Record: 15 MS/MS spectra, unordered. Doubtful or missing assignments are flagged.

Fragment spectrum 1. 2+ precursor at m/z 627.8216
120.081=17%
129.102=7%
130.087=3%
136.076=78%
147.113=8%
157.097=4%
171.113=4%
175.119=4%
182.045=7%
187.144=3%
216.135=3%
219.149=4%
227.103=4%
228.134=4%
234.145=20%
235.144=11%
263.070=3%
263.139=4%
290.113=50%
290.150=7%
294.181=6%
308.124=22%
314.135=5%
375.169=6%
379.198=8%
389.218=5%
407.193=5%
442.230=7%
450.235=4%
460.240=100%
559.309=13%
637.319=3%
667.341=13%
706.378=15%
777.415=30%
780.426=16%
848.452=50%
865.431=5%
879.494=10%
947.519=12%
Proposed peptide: GSYVAAFVPESK (prob. 99%)
Theoretical neutral mass: 1253.6292 Da
Explained intensity: 84%
Annotated peaks:
120.081=17% "immonium F"
129.102=7% "y1-H2O+"
130.087=3% "y1-NH3+"
136.076=78% "immonium Y"
147.113=8% "y1+"
157.097=4% "?"
171.113=4% "int. VA"
175.119=4% "?"
182.045=7% "?"
187.144=3% "?"
216.135=3% "y2-H2O+"
219.149=4% "?"
227.103=4% "int. PE"
228.134=4% "?"
234.145=20% "y2+"
235.144=11% "int. YV-CO"
263.070=3% "?"
263.139=4% "int. YV"
290.113=50% "b3-H2O+"
290.150=7% "int. AAF"
294.181=6% "?"
308.124=22% "b3+"
314.135=5% "int. PES"
375.169=6% "?"
379.198=8% "a4+"
389.218=5% "int. VAAF"
407.193=5% "b4+"
442.230=7% "y4-H2O+"
450.235=4% "?"
460.240=100% "y4+"
559.309=13% "y5+"
637.319=3% "?"
667.341=13% "?"
706.378=15% "y6+"
777.415=30% "y7+"
780.426=16% "?"
848.452=50% "y8+"
865.431=5% "?"
879.494=10% "?"
947.519=12% "y9+"

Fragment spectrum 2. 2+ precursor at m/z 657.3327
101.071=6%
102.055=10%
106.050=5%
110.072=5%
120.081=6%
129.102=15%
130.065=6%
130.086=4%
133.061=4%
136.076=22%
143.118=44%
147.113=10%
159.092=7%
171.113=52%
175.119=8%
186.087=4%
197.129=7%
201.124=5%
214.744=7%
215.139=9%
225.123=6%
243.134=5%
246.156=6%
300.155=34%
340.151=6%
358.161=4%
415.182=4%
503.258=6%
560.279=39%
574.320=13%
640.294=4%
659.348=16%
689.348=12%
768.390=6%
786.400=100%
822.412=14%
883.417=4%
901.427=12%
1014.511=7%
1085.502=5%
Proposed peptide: GLEIDPN[Deamidated]NEALK (prob. 98%)
Theoretical neutral mass: 1312.6511 Da
Explained intensity: 66%
Annotated peaks:
101.071=6% "?"
102.055=10% "immonium E"
106.050=5% "?"
110.072=5% "?"
120.081=6% "?"
129.102=15% "y1-H2O+"
130.065=6% "?"
130.086=4% "y1-NH3+"
133.061=4% "?"
136.076=22% "?"
143.118=44% "a2+"
147.113=10% "y1+"
159.092=7% "?"
171.113=52% "b2+"
175.119=8% "?"
186.087=4% "?"
197.129=7% "?"
201.124=5% "?"
214.744=7% "?"
215.139=9% "int. LE-CO"
225.123=6% "int. LE-H2O"
243.134=5% "int. LE"
246.156=6% "?"
300.155=34% "b3+"
340.151=6% "int. EID-H2O"
358.161=4% "int. EID"
415.182=4% "?"
503.258=6% "?"
560.279=39% "?"
574.320=13% "y5+"
640.294=4% "int. PN[Deamidated]NEAL"
659.348=16% "?"
689.348=12% "y6+"
768.390=6% "y7-H2O+"
786.400=100% "y7+"
822.412=14% "?"
883.417=4% "y8-H2O+"
901.427=12% "y8+"
1014.511=7% "y9+"
1085.502=5% "?"

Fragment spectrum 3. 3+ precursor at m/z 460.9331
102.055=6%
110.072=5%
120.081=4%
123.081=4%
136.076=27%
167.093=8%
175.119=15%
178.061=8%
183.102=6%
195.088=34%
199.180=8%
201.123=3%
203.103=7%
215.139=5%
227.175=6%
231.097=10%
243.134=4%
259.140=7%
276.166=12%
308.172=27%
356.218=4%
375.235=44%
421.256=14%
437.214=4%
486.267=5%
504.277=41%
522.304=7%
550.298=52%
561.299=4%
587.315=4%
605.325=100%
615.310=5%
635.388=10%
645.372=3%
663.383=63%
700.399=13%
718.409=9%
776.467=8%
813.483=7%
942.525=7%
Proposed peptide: IIEHAVRGM[Oxidation]LPK picked at isotope +1 (prob. 15%); else KRGFEVLVFER picked at isotope +1 (prob. 10%); else something unlisted (prob. 75%)
Another sequence also explains some of the peaks.
Annotated peaks (best match):
102.055=6% "immonium E"
110.072=5% "immonium H"
120.081=4% "?"
123.081=4% "?"
136.076=27% "?"
167.093=8% "?"
175.119=15% "?"
178.061=8% "?"
183.102=6% "?"
195.088=34% "?"
199.180=8% "a2+"
201.123=3% "?"
203.103=7% "?"
215.139=5% "?"
227.175=6% "b2+"
231.097=10% "?"
243.134=4% "?"
259.140=7% "?"
276.166=12% "?"
308.172=27% "int. HAV"
356.218=4% "b3+"
375.235=44% "?"
421.256=14% "?"
437.214=4% "int. EHAV"
486.267=5% "?"
504.277=41% "?"
522.304=7% "?"
550.298=52% "?"
561.299=4% "?"
587.315=4% "?"
605.325=100% "?"
615.310=5% "?"
635.388=10% "a6+"
645.372=3% "b6-H2O+"
663.383=63% "b6+"
700.399=13% "?"
718.409=9% "?"
776.467=8% "?"
813.483=7% "?"
942.525=7% "?"

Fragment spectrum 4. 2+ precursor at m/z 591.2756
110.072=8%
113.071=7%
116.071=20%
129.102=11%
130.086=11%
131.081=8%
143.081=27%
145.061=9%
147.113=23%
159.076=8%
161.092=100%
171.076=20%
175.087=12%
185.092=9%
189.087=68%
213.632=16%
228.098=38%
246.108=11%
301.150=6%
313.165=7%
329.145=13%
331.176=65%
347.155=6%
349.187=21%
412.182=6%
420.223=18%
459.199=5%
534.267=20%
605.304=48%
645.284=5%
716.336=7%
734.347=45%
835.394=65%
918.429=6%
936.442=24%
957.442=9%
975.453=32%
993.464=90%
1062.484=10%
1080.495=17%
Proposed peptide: TGSTTDGFGNPK (prob. 99%)
Theoretical neutral mass: 1180.5360 Da
Explained intensity: 32%
Annotated peaks:
110.072=8% "?"
113.071=7% "?"
116.071=20% "?"
129.102=11% "y1-H2O+"
130.086=11% "y1-NH3+"
131.081=8% "a2+"
143.081=27% "?"
145.061=9% "?"
147.113=23% "y1+"
159.076=8% "b2+"
161.092=100% "?"
171.076=20% "?"
175.087=12% "?"
185.092=9% "?"
189.087=68% "?"
213.632=16% "?"
228.098=38% "b3-H2O+"
246.108=11% "b3+"
301.150=6% "?"
313.165=7% "?"
329.145=13% "b4-H2O+"
331.176=65% "?"
347.155=6% "b4+"
349.187=21% "?"
412.182=6% "?"
420.223=18% "?"
459.199=5% "?"
534.267=20% "?"
605.304=48% "?"
645.284=5% "?"
716.336=7% "y7-H2O+"
734.347=45% "y7+"
835.394=65% "y8+"
918.429=6% "y9-H2O+"
936.442=24% "y9+"
957.442=9% "?"
975.453=32% "?"
993.464=90% "?"
1062.484=10% "y11-H2O+"
1080.495=17% "y11+"

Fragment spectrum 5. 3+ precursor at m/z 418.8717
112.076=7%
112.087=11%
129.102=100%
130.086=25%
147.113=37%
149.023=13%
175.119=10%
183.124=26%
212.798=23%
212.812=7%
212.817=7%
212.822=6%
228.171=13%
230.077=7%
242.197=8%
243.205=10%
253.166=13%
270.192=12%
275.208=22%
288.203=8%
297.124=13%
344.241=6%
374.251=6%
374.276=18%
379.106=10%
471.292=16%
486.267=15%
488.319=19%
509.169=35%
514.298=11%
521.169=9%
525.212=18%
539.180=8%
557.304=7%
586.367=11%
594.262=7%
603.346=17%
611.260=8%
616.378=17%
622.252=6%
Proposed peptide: LRSEIDNVKK with an iron(III) ion in place of three protons (+52.911 Da); the site is not settled (prob. 90%)
Annotated peaks:
112.076=7% "?"
112.087=11% "immonium R-NH3"
129.102=100% "y1-H2O+"
130.086=25% "y1-NH3+"
147.113=37% "y1+"
149.023=13% "?"
175.119=10% "?"
183.124=26% "?"
212.798=23% "?"
212.812=7% "?"
212.817=7% "?"
212.822=6% "?"
228.171=13% "?"
230.077=7% "?"
242.197=8% "a2+"
243.205=10% "?"
253.166=13% "b2-NH3+"
270.192=12% "b2+"
275.208=22% "y2+"
288.203=8% "?"
297.124=13% "?"
344.241=6% "?"
374.251=6% "?"
374.276=18% "y3+"
379.106=10% "?"
471.292=16% "y4-NH3+"
486.267=15% "?"
488.319=19% "y4+"
509.169=35% "?"
514.298=11% "?"
521.169=9% "b4-H2O+"
525.212=18% "?"
539.180=8% "b4+"
557.304=7% "?"
586.367=11% "?"
594.262=7% "?"
603.346=17% "y5+"
611.260=8% "?"
616.378=17% "?"
622.252=6% "?"

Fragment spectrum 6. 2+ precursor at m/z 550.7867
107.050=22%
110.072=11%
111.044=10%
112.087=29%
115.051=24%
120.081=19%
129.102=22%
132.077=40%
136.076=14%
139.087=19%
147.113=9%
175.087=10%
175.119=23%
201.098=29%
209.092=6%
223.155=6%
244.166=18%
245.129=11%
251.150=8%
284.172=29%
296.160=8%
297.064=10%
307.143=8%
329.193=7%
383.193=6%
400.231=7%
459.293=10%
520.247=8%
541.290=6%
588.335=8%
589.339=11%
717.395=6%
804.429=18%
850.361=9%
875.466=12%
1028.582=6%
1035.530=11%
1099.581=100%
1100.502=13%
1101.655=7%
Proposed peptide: QPASQESKPK picked at isotope +1 (prob. 30%); else Q[Deamidated]PASQESKPK (prob. 30%); else QPASQ[Deamidated]ESKPK (prob. 15%); else something unlisted (prob. 25%)
Deamidation and a 13C precursor both add about 1 Da.
Annotated peaks (best match):
107.050=22% "?"
110.072=11% "?"
111.044=10% "?"
112.087=29% "?"
115.051=24% "?"
120.081=19% "?"
129.102=22% "y1-H2O+"
132.077=40% "?"
136.076=14% "?"
139.087=19% "?"
147.113=9% "y1+"
175.087=10% "?"
175.119=23% "?"
201.098=29% "?"
209.092=6% "b2-NH3+"
223.155=6% "?"
244.166=18% "y2+"
245.129=11% "?"
251.150=8% "?"
284.172=29% "?"
296.160=8% "?"
297.064=10% "?"
307.143=8% "?"
329.193=7% "?"
383.193=6% "?"
400.231=7% "?"
459.293=10% "y4+"
520.247=8% "?"
541.290=6% "precursor-H2O++"
588.335=8% "y5+"
589.339=11% "y5+ isotope"
717.395=6% "?"
804.429=18% "?"
850.361=9% "?"
875.466=12% "?"
1028.582=6% "?"
1035.530=11% "?"
1099.581=100% "precursor+"
1100.502=13% "?"
1101.655=7% "?"

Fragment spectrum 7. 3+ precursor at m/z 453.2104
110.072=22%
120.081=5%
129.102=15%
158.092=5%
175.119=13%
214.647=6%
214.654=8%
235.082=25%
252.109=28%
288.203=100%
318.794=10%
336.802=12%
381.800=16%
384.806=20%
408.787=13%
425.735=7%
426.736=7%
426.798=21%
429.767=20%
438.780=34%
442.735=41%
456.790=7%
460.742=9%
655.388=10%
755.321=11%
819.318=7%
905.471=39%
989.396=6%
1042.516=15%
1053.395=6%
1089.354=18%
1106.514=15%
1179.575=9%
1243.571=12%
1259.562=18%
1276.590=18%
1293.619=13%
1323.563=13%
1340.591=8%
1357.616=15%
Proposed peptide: NHEEEMK[Carbamidomethyl]DLR (prob. 15%); else NHEEEM[Carbamidomethyl]KDLR (prob. 10%); else something unlisted (prob. 75%)
Positional isomers that this scan does not fully resolve.
Annotated peaks (best match):
110.072=22% "immonium H"
120.081=5% "?"
129.102=15% "?"
158.092=5% "y1-NH3+"
175.119=13% "y1+"
214.647=6% "?"
214.654=8% "?"
235.082=25% "b2-NH3+"
252.109=28% "b2+"
288.203=100% "y2+"
318.794=10% "?"
336.802=12% "?"
381.800=16% "?"
384.806=20% "?"
408.787=13% "?"
425.735=7% "?"
426.736=7% "?"
426.798=21% "?"
429.767=20% "?"
438.780=34% "?"
442.735=41% "?"
456.790=7% "?"
460.742=9% "?"
655.388=10% "?"
755.321=11% "?"
819.318=7% "?"
905.471=39% "?"
989.396=6% "?"
1042.516=15% "?"
1053.395=6% "b8-NH3+"
1089.354=18% "?"
1106.514=15% "y8+"
1179.575=9% "?"
1243.571=12% "y9+"
1259.562=18% "?"
1276.590=18% "?"
1293.619=13% "?"
1323.563=13% "?"
1340.591=8% "?"
1357.616=15% "precursor+"

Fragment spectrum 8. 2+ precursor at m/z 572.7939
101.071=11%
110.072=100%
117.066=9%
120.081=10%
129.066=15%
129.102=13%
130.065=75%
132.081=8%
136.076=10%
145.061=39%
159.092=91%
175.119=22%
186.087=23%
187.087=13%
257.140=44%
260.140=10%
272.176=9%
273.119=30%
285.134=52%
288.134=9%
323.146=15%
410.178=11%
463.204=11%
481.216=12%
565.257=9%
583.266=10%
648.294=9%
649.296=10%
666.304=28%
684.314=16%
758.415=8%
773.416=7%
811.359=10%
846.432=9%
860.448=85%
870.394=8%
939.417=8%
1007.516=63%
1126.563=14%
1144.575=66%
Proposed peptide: HFSNELLER (prob. 90%)
Theoretical neutral mass: 1143.5673 Da
Explained intensity: 45%
Annotated peaks:
101.071=11% "?"
110.072=100% "immonium H"
117.066=9% "?"
120.081=10% "immonium F"
129.066=15% "?"
129.102=13% "?"
130.065=75% "?"
132.081=8% "?"
136.076=10% "?"
145.061=39% "?"
159.092=91% "?"
175.119=22% "y1+"
186.087=23% "?"
187.087=13% "?"
257.140=44% "a2+"
260.140=10% "?"
272.176=9% "?"
273.119=30% "?"
285.134=52% "b2+"
288.134=9% "?"
323.146=15% "?"
410.178=11% "?"
463.204=11% "?"
481.216=12% "?"
565.257=9% "?"
583.266=10% "?"
648.294=9% "?"
649.296=10% "?"
666.304=28% "?"
684.314=16% "?"
758.415=8% "?"
773.416=7% "y6+"
811.359=10% "?"
846.432=9% "?"
860.448=85% "y7+"
870.394=8% "?"
939.417=8% "?"
1007.516=63% "y8+"
1126.563=14% "?"
1144.575=66% "precursor+"

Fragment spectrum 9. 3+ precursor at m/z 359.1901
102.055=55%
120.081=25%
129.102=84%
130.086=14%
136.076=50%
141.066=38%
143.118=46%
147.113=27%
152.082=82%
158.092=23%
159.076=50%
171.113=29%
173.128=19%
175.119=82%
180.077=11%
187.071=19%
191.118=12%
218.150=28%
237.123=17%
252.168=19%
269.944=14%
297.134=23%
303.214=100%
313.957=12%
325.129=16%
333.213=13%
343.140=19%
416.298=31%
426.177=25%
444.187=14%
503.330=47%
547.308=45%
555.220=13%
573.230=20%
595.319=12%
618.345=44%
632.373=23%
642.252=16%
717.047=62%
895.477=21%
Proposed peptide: [Acetyl]-HYTESIKR (prob. 90%)
Theoretical neutral mass: 1074.5458 Da
Explained intensity: 50%
Annotated peaks:
102.055=55% "immonium E"
120.081=25% "?"
129.102=84% "?"
130.086=14% "?"
136.076=50% "immonium Y"
141.066=38% "?"
143.118=46% "?"
147.113=27% "?"
152.082=82% "a1+"
158.092=23% "y1-NH3+"
159.076=50% "?"
171.113=29% "?"
173.128=19% "?"
175.119=82% "y1+"
180.077=11% "b1+"
187.071=19% "?"
191.118=12% "?"
218.150=28% "?"
237.123=17% "?"
252.168=19% "y4++"
269.944=14% "?"
297.134=23% "?"
303.214=100% "y2+"
313.957=12% "?"
325.129=16% "b2-H2O+"
333.213=13% "?"
343.140=19% "b2+"
416.298=31% "y3+"
426.177=25% "b3-H2O+"
444.187=14% "b3+"
503.330=47% "y4+"
547.308=45% "?"
555.220=13% "b4-H2O+"
573.230=20% "b4+"
595.319=12% "?"
618.345=44% "?"
632.373=23% "y5+"
642.252=16% "b5-H2O+"
717.047=62% "?"
895.477=21% "?"

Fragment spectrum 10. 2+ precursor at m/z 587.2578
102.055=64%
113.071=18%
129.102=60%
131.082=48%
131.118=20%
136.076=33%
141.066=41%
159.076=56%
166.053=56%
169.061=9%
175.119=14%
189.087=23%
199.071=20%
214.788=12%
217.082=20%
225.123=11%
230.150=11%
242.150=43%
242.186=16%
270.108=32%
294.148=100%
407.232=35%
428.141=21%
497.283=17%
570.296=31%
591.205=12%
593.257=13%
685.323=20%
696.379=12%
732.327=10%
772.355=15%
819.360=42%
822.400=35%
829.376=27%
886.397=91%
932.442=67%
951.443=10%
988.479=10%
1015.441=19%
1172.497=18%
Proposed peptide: ASEGGSDYLKM[Oxidation] (prob. 99%)
Theoretical neutral mass: 1172.5020 Da
Explained intensity: 66%
Annotated peaks:
102.055=64% "immonium E"
113.071=18% "?"
129.102=60% "?"
131.082=48% "a2+"
131.118=20% "?"
136.076=33% "immonium Y"
141.066=41% "b2-H2O+"
159.076=56% "b2+"
166.053=56% "y1+"
169.061=9% "?"
175.119=14% "?"
189.087=23% "int. SE-CO"
199.071=20% "int. SE-H2O"
214.788=12% "?"
217.082=20% "int. SE"
225.123=11% "?"
230.150=11% "y2-CH4SO+"
242.150=43% "?"
242.186=16% "int. LK"
270.108=32% "b3-H2O+"
294.148=100% "y2+"
407.232=35% "y3+"
428.141=21% "?"
497.283=17% "?"
570.296=31% "y4+"
591.205=12% "?"
593.257=13% "?"
685.323=20% "y5+"
696.379=12% "?"
732.327=10% "?"
772.355=15% "y6+"
819.360=42% "?"
822.400=35% "y8-CH4SO+"
829.376=27% "y7+"
886.397=91% "y8+"
932.442=67% "?"
951.443=10% "y9-CH4SO+"
988.479=10% "?"
1015.441=19% "y9+"
1172.497=18% "?"

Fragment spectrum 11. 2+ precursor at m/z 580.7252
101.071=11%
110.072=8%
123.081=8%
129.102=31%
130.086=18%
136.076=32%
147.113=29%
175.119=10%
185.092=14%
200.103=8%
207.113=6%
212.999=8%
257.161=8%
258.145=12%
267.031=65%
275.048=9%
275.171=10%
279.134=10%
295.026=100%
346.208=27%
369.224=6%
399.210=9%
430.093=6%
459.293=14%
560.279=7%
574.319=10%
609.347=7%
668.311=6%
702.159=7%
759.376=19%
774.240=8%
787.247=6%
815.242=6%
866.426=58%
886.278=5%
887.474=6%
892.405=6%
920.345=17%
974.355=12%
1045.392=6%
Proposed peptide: KEEDM[Oxidation]LAQK with an iron(III) ion in place of three protons (+52.911 Da) (unlocalised) (prob. 90%)
Annotated peaks:
101.071=11% "immonium Q"
110.072=8% "?"
123.081=8% "?"
129.102=31% "y1-H2O+"
130.086=18% "y1-NH3+"
136.076=32% "?"
147.113=29% "y1+"
175.119=10% "?"
185.092=14% "?"
200.103=8% "?"
207.113=6% "?"
212.999=8% "?"
257.161=8% "y2-H2O+"
258.145=12% "b2+"
267.031=65% "?"
275.048=9% "?"
275.171=10% "y2+"
279.134=10% "?"
295.026=100% "?"
346.208=27% "y3+"
369.224=6% "?"
399.210=9% "?"
430.093=6% "?"
459.293=14% "y4+"
560.279=7% "?"
574.319=10% "?"
609.347=7% "?"
668.311=6% "?"
702.159=7% "b5+"
759.376=19% "?"
774.240=8% "?"
787.247=6% "a6+"
815.242=6% "b6+"
866.426=58% "?"
886.278=5% "b7+"
887.474=6% "?"
892.405=6% "?"
920.345=17% "?"
974.355=12% "?"
1045.392=6% "?"

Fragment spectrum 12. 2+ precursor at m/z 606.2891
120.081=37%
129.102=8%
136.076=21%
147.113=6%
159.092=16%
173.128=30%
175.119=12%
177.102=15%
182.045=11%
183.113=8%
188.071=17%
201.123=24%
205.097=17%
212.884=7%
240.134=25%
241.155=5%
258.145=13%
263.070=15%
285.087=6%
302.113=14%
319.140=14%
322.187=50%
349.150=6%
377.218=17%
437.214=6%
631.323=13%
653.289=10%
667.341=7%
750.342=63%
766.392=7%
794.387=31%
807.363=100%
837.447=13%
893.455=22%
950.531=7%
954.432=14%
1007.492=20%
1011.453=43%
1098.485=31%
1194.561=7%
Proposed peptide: LSGFGPSEDFR (prob. 99%)
Theoretical neutral mass: 1210.5619 Da
Explained intensity: 64%
Annotated peaks:
120.081=37% "immonium F"
129.102=8% "?"
136.076=21% "?"
147.113=6% "?"
159.092=16% "?"
173.128=30% "a2+"
175.119=12% "y1+"
177.102=15% "int. GF-CO"
182.045=11% "?"
183.113=8% "b2-H2O+"
188.071=17% "?"
201.123=24% "b2+"
205.097=17% "int. GF"
212.884=7% "?"
240.134=25% "b3-H2O+"
241.155=5% "?"
258.145=13% "b3+"
263.070=15% "?"
285.087=6% "?"
302.113=14% "?"
319.140=14% "?"
322.187=50% "y2+"
349.150=6% "int. SGFG"
377.218=17% "?"
437.214=6% "y3+"
631.323=13% "?"
653.289=10% "y5+"
667.341=7% "?"
750.342=63% "y6+"
766.392=7% "?"
794.387=31% "?"
807.363=100% "y7+"
837.447=13% "?"
893.455=22% "?"
950.531=7% "?"
954.432=14% "y8+"
1007.492=20% "?"
1011.453=43% "y9+"
1098.485=31% "y10+"
1194.561=7% "?"

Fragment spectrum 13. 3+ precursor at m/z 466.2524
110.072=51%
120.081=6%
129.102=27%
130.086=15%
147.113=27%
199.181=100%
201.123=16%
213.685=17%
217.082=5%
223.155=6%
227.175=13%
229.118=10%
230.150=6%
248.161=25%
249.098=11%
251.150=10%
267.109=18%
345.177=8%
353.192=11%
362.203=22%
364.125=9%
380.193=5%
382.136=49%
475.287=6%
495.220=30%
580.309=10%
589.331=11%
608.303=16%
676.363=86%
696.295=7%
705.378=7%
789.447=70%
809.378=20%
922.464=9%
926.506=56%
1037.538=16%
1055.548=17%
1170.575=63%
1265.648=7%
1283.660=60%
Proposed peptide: IIDEHLSNINTK (prob. 75%); else something unlisted (prob. 25%)
Annotated peaks:
110.072=51% "immonium H"
120.081=6% "?"
129.102=27% "y1-H2O+"
130.086=15% "y1-NH3+"
147.113=27% "y1+"
199.181=100% "a2+"
201.123=16% "int. LS"
213.685=17% "?"
217.082=5% "?"
223.155=6% "int. HL-CO"
227.175=13% "b2+"
229.118=10% "int. ID"
230.150=6% "y2-H2O+"
248.161=25% "y2+"
249.098=11% "int. EH-H2O"
251.150=10% "int. HL"
267.109=18% "int. EH"
345.177=8% "y3-NH3+"
353.192=11% "?"
362.203=22% "y3+"
364.125=9% "int. DEH-H2O"
380.193=5% "int. EHL"
382.136=49% "int. DEH"
475.287=6% "y4+"
495.220=30% "int. IDEH"
580.309=10% "a5+"
589.331=11% "y5+"
608.303=16% "b5+"
676.363=86% "y6+"
696.295=7% "?"
705.378=7% "?"
789.447=70% "y7+"
809.378=20% "?"
922.464=9% "b8+"
926.506=56% "y8+"
1037.538=16% "y9-H2O+"
1055.548=17% "y9+"
1170.575=63% "y10+"
1265.648=7% "y11-H2O+"
1283.660=60% "y11+"

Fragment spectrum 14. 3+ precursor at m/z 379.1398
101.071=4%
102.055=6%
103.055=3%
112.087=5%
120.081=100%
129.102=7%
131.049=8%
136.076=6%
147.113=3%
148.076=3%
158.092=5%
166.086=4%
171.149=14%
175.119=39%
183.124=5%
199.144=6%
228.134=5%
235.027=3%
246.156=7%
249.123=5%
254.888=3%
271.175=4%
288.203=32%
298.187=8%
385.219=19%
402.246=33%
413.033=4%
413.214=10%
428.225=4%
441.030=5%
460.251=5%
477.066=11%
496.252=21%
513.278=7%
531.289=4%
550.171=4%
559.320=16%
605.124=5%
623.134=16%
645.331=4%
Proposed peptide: FEM[Oxidation]EQNLR plus an iron(III) ion in place of three protons (+52.911 Da), site not determined (prob. 90%)
Annotated peaks:
101.071=4% "immonium Q"
102.055=6% "immonium E"
103.055=3% "?"
112.087=5% "immonium R-NH3"
120.081=100% "immonium F"
129.102=7% "?"
131.049=8% "?"
136.076=6% "?"
147.113=3% "?"
148.076=3% "?"
158.092=5% "y1-NH3+"
166.086=4% "?"
171.149=14% "?"
175.119=39% "y1+"
183.124=5% "?"
199.144=6% "?"
228.134=5% "int. NL"
235.027=3% "?"
246.156=7% "?"
249.123=5% "?"
254.888=3% "?"
271.175=4% "y2-NH3+"
288.203=32% "y2+"
298.187=8% "?"
385.219=19% "y3-NH3+"
402.246=33% "y3+"
413.033=4% "?"
413.214=10% "?"
428.225=4% "?"
441.030=5% "?"
460.251=5% "?"
477.066=11% "b3+"
496.252=21% "?"
513.278=7% "y4-NH3+"
531.289=4% "?"
550.171=4% "?"
559.320=16% "?"
605.124=5% "?"
623.134=16% "?"
645.331=4% "?"

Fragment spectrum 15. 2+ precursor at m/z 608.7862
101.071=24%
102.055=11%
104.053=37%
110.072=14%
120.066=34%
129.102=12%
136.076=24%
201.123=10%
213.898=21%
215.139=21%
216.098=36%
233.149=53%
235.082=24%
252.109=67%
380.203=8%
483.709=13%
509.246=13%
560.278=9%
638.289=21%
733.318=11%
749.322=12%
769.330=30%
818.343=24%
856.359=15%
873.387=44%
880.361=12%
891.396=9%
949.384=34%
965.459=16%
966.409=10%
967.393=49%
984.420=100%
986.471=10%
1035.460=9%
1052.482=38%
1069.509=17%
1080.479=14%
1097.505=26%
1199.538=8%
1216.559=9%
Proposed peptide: NHKEEMSQLT (prob. 99%)
Theoretical neutral mass: 1215.5554 Da
Explained intensity: 70%
Annotated peaks:
101.071=24% "immonium Q"
102.055=11% "y1-H2O+"
104.053=37% "immonium M"
110.072=14% "immonium H"
120.066=34% "y1+"
129.102=12% "?"
136.076=24% "?"
201.123=10% "?"
213.898=21% "?"
215.139=21% "y2-H2O+"
216.098=36% "int. SQ"
233.149=53% "y2+"
235.082=24% "b2-NH3+"
252.109=67% "b2+"
380.203=8% "b3+"
483.709=13% "b8-H2O++"
509.246=13% "b4+"
560.278=9% "?"
638.289=21% "b5+"
733.318=11% "?"
749.322=12% "?"
769.330=30% "b6+"
818.343=24% "?"
856.359=15% "b7+"
873.387=44% "?"
880.361=12% "?"
891.396=9% "?"
949.384=34% "?"
965.459=16% "y8+"
966.409=10% "b8-H2O+"
967.393=49% "b8-NH3+"
984.420=100% "b8+"
986.471=10% "?"
1035.460=9% "?"
1052.482=38% "?"
1069.509=17% "a9+"
1080.479=14% "b9-NH3+"
1097.505=26% "b9+"
1199.538=8% "?"
1216.559=9% "precursor+"

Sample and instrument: The analysed material came from Nicotiana benthamiana. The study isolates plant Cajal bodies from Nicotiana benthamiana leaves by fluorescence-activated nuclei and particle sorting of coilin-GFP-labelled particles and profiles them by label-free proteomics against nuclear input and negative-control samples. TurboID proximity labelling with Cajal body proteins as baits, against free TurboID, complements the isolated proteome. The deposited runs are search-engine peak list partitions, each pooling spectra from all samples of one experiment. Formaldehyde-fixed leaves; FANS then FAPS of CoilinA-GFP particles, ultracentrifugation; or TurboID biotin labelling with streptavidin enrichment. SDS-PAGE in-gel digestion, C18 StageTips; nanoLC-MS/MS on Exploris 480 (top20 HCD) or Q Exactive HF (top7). Digestion was done with trypsin. Note that fragments of known charge are reported as if singly charged.